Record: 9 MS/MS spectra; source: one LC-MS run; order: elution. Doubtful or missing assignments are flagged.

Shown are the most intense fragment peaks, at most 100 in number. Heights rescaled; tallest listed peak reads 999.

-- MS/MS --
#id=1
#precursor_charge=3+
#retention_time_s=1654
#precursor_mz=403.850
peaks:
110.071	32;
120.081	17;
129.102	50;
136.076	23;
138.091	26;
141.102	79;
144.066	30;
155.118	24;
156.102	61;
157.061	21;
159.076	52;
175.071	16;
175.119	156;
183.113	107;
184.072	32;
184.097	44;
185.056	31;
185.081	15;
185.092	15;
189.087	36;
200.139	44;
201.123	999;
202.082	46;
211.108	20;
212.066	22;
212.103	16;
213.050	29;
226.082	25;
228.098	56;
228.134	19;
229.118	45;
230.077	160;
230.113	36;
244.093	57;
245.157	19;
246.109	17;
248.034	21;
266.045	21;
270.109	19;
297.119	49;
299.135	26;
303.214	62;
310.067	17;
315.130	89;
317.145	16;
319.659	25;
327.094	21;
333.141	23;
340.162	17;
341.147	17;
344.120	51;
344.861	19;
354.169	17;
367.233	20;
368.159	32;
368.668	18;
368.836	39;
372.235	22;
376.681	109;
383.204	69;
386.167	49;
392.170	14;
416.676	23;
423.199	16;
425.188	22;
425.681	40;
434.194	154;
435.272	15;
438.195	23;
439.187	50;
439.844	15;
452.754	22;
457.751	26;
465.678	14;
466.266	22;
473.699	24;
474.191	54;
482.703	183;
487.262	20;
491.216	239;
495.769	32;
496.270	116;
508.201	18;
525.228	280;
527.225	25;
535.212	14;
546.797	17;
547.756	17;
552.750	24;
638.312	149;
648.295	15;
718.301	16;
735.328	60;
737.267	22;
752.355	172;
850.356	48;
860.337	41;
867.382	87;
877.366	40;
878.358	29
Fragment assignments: -
Candidate: unassigned

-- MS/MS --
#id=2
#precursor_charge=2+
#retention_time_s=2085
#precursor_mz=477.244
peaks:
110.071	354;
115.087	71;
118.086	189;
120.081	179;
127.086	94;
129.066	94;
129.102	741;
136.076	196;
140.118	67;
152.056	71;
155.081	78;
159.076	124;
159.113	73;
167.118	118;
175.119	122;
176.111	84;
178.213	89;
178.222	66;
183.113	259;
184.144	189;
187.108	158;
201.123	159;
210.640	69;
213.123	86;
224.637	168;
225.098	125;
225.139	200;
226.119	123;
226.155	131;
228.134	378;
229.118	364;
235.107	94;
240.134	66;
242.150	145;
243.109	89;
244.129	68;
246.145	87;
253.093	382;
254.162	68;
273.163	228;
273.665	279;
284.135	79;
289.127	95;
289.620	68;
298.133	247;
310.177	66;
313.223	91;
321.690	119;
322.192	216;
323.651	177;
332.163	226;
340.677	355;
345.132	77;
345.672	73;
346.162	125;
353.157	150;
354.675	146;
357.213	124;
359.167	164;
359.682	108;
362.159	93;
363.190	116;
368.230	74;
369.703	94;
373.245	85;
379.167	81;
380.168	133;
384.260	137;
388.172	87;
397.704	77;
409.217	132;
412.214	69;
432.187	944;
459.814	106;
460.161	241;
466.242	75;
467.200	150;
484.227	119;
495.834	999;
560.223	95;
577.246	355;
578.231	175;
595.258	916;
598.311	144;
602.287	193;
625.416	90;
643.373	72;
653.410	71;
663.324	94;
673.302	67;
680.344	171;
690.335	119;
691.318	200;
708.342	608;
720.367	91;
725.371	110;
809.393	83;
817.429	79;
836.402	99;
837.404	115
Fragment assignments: 118.086 -> y1 +V | 246.145 -> y2 +Q | 243.109 -> b2 +NQ | 380.168 -> b3 +H | 467.200 -> b4 +S | 595.258 -> b5 +Q | 298.133 -> b5 2+ | 708.342 -> b6 +L | 354.675 -> b6 2+ | 836.402 -> b7 +Q | 228.134 -> y2-H2O | 229.118 -> y2-NH3 | 225.098 -> b2-H2O | 362.159 -> b3-H2O | 577.246 -> b5-H2O | 578.231 -> b5-NH3 | 289.127 -> b5-H2O 2+ | 289.620 -> b5-NH3 2+ | 690.335 -> b6-H2O | 691.318 -> b6-NH3 | 345.672 -> b6-H2O 2+ | 346.162 -> b6-NH3 2+ | 680.344 -> a6 | 353.157 -> int. QHS | 466.242 -> int. HSQL | 110.071 -> H immonium
Candidate: NQHSQLQV
Certainty: 95%
Close rivals: -

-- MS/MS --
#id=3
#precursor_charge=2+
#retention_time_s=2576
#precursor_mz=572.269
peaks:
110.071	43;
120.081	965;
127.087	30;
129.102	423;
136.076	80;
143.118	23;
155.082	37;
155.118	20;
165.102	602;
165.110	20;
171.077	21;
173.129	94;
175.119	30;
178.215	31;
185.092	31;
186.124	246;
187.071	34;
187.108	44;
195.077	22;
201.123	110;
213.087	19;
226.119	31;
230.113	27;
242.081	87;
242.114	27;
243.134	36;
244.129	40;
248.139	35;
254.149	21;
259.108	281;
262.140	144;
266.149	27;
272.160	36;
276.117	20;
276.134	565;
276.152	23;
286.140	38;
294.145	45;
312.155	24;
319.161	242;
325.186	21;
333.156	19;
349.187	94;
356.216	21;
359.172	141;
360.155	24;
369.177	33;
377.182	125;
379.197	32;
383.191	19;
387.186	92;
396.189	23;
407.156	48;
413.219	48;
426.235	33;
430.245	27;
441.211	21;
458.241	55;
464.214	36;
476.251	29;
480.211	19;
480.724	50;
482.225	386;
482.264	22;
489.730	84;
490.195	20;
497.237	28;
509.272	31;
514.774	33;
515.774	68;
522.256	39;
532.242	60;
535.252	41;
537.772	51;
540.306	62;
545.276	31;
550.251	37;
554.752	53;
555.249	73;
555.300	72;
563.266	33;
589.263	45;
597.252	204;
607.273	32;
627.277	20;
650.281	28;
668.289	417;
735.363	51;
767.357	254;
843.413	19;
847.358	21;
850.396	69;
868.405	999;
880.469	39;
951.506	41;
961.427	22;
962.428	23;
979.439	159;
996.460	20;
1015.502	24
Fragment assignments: -
Candidate: unknown

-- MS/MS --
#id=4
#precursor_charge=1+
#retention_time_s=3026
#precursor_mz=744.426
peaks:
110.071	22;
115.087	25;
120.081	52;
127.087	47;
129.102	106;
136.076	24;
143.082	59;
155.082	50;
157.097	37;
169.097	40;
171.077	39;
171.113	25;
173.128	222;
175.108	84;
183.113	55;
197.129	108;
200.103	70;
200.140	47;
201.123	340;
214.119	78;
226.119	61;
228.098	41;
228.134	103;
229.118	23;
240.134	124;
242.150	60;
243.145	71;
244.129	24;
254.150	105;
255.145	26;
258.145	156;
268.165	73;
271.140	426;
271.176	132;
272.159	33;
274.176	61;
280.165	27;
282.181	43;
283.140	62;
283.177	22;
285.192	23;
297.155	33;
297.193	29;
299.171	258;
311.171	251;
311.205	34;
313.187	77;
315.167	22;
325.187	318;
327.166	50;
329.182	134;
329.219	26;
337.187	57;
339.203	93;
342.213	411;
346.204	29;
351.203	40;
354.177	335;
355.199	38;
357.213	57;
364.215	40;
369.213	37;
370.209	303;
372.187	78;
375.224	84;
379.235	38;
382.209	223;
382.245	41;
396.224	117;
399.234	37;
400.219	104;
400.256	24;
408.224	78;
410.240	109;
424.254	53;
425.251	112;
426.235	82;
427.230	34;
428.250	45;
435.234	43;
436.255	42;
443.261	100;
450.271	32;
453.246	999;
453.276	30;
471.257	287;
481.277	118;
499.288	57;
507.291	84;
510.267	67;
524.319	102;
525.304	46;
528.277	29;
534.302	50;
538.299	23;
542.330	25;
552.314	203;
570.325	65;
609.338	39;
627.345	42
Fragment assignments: 175.108 -> y2 +GV | 274.176 -> y3 +V | 375.224 -> y4 +T | 143.082 -> b2 +AA | 214.119 -> b3 +A | 271.140 -> b4 +G | 370.209 -> b5 +V | 471.257 -> b6 +T | 570.325 -> b7 +V | 627.345 -> b8 +G | 157.097 -> y2-H2O | 357.213 -> y4-H2O | 453.246 -> b6-H2O | 552.314 -> b7-H2O | 609.338 -> b8-H2O | 115.087 -> a2 | 243.145 -> a4 | 342.213 -> a5 | 443.261 -> a6 | 542.330 -> a7 | 200.103 -> int. AAG | 228.134 -> int. AGV | 240.134 -> int. GVT-H2O | 258.145 -> int. GVT | 299.171 -> int. AAGV | 329.182 -> int. AGVT
Candidate: AAAGVTVGV
Certainty: 95%
Close rivals: -

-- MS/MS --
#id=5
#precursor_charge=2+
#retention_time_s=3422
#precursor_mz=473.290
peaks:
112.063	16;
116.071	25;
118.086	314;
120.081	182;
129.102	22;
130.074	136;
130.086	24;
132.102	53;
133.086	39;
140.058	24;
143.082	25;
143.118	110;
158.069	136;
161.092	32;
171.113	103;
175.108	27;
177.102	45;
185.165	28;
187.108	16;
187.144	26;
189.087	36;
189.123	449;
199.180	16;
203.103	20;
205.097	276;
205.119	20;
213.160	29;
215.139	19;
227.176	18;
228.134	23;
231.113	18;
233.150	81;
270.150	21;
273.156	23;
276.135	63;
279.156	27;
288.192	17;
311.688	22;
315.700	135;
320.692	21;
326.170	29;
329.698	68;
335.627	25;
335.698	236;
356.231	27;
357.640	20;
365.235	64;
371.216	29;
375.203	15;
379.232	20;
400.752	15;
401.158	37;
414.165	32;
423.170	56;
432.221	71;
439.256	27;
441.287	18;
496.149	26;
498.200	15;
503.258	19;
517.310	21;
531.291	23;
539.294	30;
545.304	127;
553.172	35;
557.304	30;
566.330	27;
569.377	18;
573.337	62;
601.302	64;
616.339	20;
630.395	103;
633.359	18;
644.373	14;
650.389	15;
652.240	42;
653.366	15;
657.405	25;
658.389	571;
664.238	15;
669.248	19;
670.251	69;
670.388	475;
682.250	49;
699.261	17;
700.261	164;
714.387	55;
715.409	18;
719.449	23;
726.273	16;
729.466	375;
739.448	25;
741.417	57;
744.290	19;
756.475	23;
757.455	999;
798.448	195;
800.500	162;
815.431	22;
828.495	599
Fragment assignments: 118.086 -> y1 +V | 189.123 -> y2 +A | 288.192 -> y3 +V | 189.087 -> b2 +ST | 432.221 -> b4 +SR | 545.304 -> b5 +I | 273.156 -> b5 2+ | 658.389 -> b6 +L | 329.698 -> b6 2+ | 757.455 -> b7 +V | 379.232 -> b7 2+ | 828.495 -> b8 +A | 171.113 -> y2-H2O | 320.692 -> b6-H2O 2+ | 739.448 -> b7-H2O | 161.092 -> a2 | 517.310 -> a5 | 630.395 -> a6 | 729.466 -> a7 | 800.500 -> a8 | 185.165 -> int. LV-CO | 199.180 -> int. IL-CO | 213.160 -> int. LV | 227.176 -> int. IL
Candidate: STSRILVAV
Certainty: 90%
Close rivals: -

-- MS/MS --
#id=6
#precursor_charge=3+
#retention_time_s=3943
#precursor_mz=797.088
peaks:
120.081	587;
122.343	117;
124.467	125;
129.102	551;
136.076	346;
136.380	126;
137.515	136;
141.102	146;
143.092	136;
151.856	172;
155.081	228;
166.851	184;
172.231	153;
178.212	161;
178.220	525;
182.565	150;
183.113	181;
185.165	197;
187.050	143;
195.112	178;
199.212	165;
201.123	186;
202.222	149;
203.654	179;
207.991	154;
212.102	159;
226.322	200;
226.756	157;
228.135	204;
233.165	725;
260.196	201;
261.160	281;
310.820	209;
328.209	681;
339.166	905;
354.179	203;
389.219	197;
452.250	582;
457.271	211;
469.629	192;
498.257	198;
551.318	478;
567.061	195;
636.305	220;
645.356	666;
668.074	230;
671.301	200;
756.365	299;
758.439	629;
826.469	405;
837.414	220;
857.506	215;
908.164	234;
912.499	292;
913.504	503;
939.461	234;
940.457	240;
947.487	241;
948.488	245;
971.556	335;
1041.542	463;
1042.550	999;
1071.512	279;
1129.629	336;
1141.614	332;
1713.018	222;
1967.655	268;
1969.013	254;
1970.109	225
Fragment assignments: -
Candidate: no reliable match

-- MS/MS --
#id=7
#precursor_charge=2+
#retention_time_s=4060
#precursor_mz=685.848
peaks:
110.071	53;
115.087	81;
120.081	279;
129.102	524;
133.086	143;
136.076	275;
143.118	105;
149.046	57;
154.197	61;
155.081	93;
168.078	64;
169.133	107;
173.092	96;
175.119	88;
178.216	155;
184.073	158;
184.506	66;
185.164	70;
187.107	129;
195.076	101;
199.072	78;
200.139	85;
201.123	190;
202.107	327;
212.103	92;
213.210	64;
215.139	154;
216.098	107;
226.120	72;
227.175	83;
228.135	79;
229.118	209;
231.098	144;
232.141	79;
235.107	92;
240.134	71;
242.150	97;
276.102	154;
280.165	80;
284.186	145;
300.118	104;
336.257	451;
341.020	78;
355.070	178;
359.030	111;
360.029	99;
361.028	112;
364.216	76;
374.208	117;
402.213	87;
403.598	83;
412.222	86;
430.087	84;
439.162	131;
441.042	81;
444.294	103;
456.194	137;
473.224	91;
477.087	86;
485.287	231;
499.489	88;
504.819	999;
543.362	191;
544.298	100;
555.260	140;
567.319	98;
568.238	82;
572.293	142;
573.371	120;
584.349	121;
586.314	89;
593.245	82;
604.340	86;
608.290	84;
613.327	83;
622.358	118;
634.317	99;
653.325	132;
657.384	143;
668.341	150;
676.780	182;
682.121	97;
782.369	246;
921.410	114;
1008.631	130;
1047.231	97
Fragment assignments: -
Candidate: no reliable match

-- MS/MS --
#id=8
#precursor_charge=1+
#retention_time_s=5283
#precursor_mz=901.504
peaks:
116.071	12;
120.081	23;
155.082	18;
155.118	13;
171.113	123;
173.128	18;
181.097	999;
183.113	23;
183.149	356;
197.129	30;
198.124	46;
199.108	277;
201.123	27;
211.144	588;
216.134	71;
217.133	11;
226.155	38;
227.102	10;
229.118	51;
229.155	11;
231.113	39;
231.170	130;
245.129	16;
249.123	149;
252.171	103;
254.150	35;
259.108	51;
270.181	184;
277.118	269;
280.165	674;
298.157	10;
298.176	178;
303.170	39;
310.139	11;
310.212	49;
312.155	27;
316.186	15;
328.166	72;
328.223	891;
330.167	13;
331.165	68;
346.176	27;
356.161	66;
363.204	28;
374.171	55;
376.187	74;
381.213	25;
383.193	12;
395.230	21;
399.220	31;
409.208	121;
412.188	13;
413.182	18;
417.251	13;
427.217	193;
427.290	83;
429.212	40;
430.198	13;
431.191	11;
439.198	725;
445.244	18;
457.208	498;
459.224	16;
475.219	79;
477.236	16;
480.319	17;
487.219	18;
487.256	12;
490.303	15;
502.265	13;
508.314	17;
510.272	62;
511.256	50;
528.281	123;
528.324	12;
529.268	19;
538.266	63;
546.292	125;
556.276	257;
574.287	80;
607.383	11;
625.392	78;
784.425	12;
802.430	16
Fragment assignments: 231.170 -> y2 +LV | 328.223 -> y3 +P | 427.290 -> y4 +V | 625.392 -> y6 +PT | 277.118 -> b2 +EF | 374.171 -> b3 +P | 475.219 -> b4 +T | 574.287 -> b5 +V | 784.425 -> b7 +PL | 310.212 -> y3-H2O | 607.383 -> y6-H2O | 457.208 -> b4-H2O | 556.276 -> b5-H2O | 249.123 -> a2 | 346.176 -> a3 | 546.292 -> a5 | 280.165 -> int. PTV-H2O | 298.176 -> int. PTV | 395.230 -> int. PTVP | 445.244 -> int. FPTV | 508.314 -> int. PTVPL | 120.081 -> F immonium
Candidate: EFPTVPLV
Certainty: 95%
Close rivals: -

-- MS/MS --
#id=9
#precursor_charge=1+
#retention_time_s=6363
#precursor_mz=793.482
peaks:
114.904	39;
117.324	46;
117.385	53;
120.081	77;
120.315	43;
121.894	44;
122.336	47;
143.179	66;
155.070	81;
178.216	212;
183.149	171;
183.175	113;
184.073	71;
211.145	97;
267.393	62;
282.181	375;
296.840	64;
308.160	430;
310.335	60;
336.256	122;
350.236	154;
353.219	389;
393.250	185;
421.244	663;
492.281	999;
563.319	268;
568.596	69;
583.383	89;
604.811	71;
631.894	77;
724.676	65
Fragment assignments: 583.383 -> y6 | 308.160 -> b3 +(pyro)-QVP | 421.244 -> b4 +L | 492.281 -> b5 +A | 563.319 -> b6 +A | 393.250 -> a4 | 183.149 -> int. PL-CO | 211.145 -> int. PL | 282.181 -> int. PLA | 353.219 -> int. PLAA
Candidate: (pyro)-QVPLAAVI
Certainty: 95%
Close rivals: -

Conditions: Sample origin: Homo sapiens. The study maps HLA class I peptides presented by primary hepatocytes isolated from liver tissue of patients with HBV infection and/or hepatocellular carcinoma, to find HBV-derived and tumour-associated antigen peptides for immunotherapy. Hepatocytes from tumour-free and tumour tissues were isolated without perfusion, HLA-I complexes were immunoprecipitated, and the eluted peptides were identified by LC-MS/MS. The sample: extract: HLA-I bound peptides (immunoprecipitation). Protease: none. Recorded with HCD fragmentation (instrument: Orbitrap Fusion Lumos).